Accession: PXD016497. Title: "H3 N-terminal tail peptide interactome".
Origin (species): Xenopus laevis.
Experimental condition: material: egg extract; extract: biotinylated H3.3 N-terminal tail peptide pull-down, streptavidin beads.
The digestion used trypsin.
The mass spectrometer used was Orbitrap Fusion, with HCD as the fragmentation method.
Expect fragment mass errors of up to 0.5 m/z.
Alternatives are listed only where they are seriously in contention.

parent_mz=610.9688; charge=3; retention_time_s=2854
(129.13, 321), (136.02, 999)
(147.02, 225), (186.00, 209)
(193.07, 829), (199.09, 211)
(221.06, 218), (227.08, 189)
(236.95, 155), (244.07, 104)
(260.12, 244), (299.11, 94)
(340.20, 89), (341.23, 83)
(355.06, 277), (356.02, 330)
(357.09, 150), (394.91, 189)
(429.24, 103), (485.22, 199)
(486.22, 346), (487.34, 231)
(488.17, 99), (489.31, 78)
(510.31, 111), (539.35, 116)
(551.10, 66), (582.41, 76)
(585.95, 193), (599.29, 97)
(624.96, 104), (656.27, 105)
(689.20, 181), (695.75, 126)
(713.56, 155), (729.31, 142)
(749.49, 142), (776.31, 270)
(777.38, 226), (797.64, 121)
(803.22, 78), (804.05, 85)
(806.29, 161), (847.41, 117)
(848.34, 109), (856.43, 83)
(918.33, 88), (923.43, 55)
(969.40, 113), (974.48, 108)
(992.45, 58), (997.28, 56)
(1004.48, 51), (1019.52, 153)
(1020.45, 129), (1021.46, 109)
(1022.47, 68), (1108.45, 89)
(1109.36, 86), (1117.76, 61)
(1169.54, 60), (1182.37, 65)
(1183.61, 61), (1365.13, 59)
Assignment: GYNANEYYEKLPELK
Match confidence: 0.99
PTMs: none
Chemical formula: C84H123N19O27
Monoisotopic mass: 1829.8836 Da
Precursor mass error: +0.5 ppm
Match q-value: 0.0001
Stretches of unproven order: G1-Y2, N3-A4, E9-K10, P12-E13
Annotated peaks: 129.13 = y1-H2O | 136.02 = Y immonium | 147.02 = y1 | 193.07 = a2 | 221.06 = b2 | 260.12 = y2 | 394.91 = y9³⁺ | 429.24 = y7²⁺ | 486.22 = y4 | 510.31 = y8²⁺ | 582.41 = y5-NH3 | 599.29 = y5 | 656.27 = y10²⁺ | 713.56 = y11²⁺ | 806.29 = y13²⁺ | 856.43 = y7 | 1019.52 = y8